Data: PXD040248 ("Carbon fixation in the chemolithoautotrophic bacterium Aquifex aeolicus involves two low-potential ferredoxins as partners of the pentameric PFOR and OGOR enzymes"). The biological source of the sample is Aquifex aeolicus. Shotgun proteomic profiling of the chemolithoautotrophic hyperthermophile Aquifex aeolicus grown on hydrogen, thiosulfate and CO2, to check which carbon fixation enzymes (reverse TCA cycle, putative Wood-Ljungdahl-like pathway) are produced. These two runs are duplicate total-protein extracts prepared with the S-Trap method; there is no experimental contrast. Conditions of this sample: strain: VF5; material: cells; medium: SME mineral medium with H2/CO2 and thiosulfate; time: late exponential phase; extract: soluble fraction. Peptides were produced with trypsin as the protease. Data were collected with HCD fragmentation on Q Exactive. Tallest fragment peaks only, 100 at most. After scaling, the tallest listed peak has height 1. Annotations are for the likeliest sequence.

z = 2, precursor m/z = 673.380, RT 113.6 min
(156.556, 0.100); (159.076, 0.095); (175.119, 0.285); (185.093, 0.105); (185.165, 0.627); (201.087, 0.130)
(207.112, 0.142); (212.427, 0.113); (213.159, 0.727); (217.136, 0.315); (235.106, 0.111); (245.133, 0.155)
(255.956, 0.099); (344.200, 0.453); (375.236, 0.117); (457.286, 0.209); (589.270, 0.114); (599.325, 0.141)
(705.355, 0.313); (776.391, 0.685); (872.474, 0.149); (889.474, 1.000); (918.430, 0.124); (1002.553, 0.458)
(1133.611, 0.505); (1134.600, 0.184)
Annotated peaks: [(175.119, "y1 +R"), (375.236, "y3 +SI"), (705.355, "y6 +NTD"), (776.391, "y7 +A"), (889.474, "y8 +L"), (1002.553, "y9 +I"), (1133.611, "y10 +M"), (213.159, "b2 +LV"), (344.200, "b3 +M"), (457.286, "b4 +I"), (185.165, "a2"), (217.136, "int(MI-CO)"), (245.133, "int(MI)")]
Candidate: LVMILANTDSIR (confidence 0.99)
Modified residues: none | Theoretical neutral mass: 1344.7435 Da | Cleavages seen: 7 of 11 | Measured neutral mass: 1344.745 Da